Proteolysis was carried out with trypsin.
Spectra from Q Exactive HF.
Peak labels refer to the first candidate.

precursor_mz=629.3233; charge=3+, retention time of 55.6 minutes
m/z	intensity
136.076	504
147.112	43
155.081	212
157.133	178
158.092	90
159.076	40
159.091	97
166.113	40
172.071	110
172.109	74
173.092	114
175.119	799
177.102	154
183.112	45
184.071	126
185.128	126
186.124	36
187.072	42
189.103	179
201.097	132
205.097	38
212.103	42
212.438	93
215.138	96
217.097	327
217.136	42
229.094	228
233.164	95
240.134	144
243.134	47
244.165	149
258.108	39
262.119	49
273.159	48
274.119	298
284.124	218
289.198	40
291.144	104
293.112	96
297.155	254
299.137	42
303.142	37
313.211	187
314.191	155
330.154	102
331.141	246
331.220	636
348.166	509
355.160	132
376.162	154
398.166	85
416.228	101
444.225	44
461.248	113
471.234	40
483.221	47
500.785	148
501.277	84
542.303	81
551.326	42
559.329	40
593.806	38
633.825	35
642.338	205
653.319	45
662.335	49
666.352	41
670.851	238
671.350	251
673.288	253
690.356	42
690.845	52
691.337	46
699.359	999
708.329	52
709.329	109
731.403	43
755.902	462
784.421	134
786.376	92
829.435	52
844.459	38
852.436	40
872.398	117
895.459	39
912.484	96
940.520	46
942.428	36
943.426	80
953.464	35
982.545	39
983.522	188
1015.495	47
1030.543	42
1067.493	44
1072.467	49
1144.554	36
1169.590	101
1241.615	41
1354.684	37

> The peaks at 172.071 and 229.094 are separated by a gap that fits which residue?
The spacing comes out at 57.023. That corresponds to glycine (G), residue mass 57.021.

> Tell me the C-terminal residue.
R, that is, arginine.

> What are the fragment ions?
y1: 175.119
y2: 331.220
y2^2: 166.113
y4: 559.329
y8^2: 500.785
y10^2: 593.806
y11^2: 642.338
y12^2: 670.851
y13^2: 699.359
y14^2: 755.902
y15^2: 829.435
b3: 172.071
b4: 229.094
b5: 376.162
y1-NH3: 158.092
y2-H2O: 313.211
y2-NH3: 314.191
y4-NH3: 542.303
y5-NH3: 671.350
y6-NH3: 784.421
y7-NH3: 912.484
y8-H2O: 982.545
y8-NH3: 983.522
y10-NH3: 1169.590
y11-NH3^2: 633.825
y12-NH3^2: 662.335
y13-H2O^2: 690.356
y13-NH3^2: 690.845
b6-H2O: 471.234
b13-H2O: 1067.493
a4: 201.097
a5: 348.166
int GP: 155.081
int GE-CO: 159.076
int GF-CO: 177.102
int GE: 187.072
int GF: 205.097
int GGP: 212.103
int IE-CO: 215.138
int IE: 243.134
int GEA: 258.108
int GGF: 262.119
int PGE: 284.124
int PGEA: 355.160
int PGEAQ: 483.221

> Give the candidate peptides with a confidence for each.
GGGGFLGGPGEAQIELDRR
Probability: 0.99

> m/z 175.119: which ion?
The ion y1 accounts for m/z 175.119: the last residue (R), charge 1+.